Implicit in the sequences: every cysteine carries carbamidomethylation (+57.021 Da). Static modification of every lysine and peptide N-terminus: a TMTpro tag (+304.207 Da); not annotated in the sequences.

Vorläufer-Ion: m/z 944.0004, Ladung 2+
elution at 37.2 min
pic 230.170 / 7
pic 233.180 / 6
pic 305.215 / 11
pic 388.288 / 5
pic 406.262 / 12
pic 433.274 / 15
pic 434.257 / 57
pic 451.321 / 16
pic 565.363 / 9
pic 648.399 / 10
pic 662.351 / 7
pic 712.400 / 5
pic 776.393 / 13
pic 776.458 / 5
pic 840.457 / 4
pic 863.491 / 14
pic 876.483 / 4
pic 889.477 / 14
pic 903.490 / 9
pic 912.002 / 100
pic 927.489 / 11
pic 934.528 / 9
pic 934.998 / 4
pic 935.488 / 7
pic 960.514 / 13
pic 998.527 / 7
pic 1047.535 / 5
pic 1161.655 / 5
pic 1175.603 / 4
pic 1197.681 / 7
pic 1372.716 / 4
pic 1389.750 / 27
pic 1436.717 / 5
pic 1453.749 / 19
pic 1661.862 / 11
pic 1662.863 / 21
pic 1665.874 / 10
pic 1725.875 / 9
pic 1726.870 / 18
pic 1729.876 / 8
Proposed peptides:
  EPMNLASQM(ox)NK (0.99)
Molecular formula: C67[13C]14H137N17[15N]4O25S2; Calculated mass: 1885.9887 Da; Precursor mass error: -1.3 ppm; Intensity explained: 74%; Order not fixed by the main ion series: P2-M3
What each peak is:
305.22	tag ion
406.26	a1
434.26	b1
451.32	y1
565.36	y2
648.40	y3-CH4SO
662.35	b3
712.40	y3
776.39	b4
776.46	y4-CH4SO
840.46	y4
863.49	y5-CH4SO
889.48	b5
912.00	precursor-CH4SO(2+)
927.49	y5
934.53	y6-CH4SO
935.00	precursor-H2O(2+)
935.49	precursor-NH3(2+)
960.51	b6
998.53	y6
1161.66	y8-CH4SO
1175.60	b8
1389.75	y10-CH4SO
1436.72	y10-NH3
1453.75	y10

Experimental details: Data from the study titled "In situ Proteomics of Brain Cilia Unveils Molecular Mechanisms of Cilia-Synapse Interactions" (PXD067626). Organism of origin: Mus musculus. Sample details: extract: streptavidin-enriched biotinylated proteins; fraction: fraction 7. Proteolysis was carried out with trypsin. MS/MS fragmentation: HCD.